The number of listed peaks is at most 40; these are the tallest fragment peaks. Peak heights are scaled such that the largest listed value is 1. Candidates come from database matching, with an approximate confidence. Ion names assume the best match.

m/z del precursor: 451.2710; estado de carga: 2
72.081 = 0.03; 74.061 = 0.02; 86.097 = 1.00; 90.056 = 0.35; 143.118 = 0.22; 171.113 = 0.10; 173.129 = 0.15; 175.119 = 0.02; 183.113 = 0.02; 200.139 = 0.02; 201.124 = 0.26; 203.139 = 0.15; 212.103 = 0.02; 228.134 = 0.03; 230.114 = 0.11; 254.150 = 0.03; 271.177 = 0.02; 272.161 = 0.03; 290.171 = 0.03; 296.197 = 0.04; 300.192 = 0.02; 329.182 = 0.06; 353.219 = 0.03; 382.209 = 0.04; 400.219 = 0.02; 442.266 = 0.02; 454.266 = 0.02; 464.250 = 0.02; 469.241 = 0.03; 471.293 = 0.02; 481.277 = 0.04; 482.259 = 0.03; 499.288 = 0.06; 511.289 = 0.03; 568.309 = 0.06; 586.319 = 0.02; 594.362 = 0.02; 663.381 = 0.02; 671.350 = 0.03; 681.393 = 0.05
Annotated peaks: 90.056 = y1 +A, 203.139 = y2 +L, 290.171 = y3 +S, 171.113 = b2 +GL, 272.161 = b3 +T, 400.219 = b4 +Q, 499.288 = b5 +V, 254.150 = b3-H2O, 382.209 = b4-H2O, 481.277 = b5-H2O, 482.259 = b5-NH3, 594.362 = b6-H2O, 681.393 = b7-H2O, 143.118 = a2, 471.293 = a5, 442.266 = prec-H2O 2+, 173.129 = internal-LS-CO, 183.113 = internal-LS-H2O, 200.139 = internal-QV-CO, 201.124 = internal-LS, 212.103 = internal-TQ-H2O, 228.134 = internal-QV, 230.114 = internal-TQ, 300.192 = internal-VLS, 329.182 = internal-TQV, 72.081 = immonium V, 74.061 = immonium T, 86.097 = immonium L/I
Peptide candidates:
- GLTQVLSLA, probability 99%
Mods: none
Precursor mass error: -0.6 ppm
Bonds covered: 7 of 8
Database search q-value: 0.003
Source protein: Polyribonucleotide nucleotidyltransferase (pnp, P72659)
Protein positions: 356-364

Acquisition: Species sampled: Synechocystis sp. PCC 6803 substr. GT-I. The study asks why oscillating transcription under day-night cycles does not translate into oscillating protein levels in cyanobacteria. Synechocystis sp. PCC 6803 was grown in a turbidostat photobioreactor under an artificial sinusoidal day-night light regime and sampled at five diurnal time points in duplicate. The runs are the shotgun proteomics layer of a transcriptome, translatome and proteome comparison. Enzymatic digestion was performed using trypsin. MS instrument: Q Exactive HF | fragmentation: HCD.